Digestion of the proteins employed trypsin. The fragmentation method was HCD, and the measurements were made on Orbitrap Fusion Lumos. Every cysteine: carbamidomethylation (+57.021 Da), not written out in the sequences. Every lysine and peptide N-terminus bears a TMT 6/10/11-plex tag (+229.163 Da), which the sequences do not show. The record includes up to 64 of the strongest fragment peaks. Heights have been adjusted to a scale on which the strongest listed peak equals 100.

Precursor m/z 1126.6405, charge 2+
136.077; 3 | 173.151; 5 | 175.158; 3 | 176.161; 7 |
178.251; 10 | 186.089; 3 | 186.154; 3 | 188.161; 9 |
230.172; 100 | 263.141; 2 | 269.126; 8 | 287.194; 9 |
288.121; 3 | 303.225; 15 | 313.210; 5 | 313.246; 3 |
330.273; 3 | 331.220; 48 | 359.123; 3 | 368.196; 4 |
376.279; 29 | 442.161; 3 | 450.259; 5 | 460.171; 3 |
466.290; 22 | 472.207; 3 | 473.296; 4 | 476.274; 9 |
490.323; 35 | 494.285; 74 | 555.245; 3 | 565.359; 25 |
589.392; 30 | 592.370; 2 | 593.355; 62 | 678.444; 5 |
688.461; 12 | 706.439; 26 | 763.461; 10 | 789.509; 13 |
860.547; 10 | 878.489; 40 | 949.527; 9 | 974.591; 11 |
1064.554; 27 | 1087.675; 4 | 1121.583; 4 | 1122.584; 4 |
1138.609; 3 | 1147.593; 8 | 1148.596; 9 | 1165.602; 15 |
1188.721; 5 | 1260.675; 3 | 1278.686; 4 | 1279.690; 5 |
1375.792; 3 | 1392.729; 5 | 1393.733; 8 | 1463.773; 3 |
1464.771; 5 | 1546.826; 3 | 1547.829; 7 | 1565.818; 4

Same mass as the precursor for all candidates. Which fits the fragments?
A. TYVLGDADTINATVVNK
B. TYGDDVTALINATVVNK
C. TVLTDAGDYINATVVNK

A, TYVLGDADTINATVVNK. Totals of matched b and y ions: 22 for A, 14 for B and 13 for C.

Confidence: high
Peak assignments:
imm Y: 136.077
int NA: 186.089
whole tag: 230.172
int YV: 263.141
int ADT: 288.121
a1: 303.225
b1: 331.220
int GDAD: 359.123
y1: 376.279
a2: 466.290
y2-NH3: 473.296
b2-H2O: 476.274
y2: 490.323
b2: 494.285
a3: 565.359
y3: 589.392
b3: 593.355
a4: 678.444
y4: 688.461
b4: 706.439
b5: 763.461
y5: 789.509
y6: 860.547
b6: 878.489
b7: 949.527
y7: 974.591
b8: 1064.554
y8: 1087.675
b9-H2O: 1147.593
b9-H2O isotope: 1148.596
b9: 1165.602
y9: 1188.721
b10-H2O: 1260.675
b10: 1278.686
b10 isotope: 1279.690
b11: 1392.729
b11 isotope: 1393.733
b12: 1463.773
b12 isotope: 1464.771
y13: 1546.826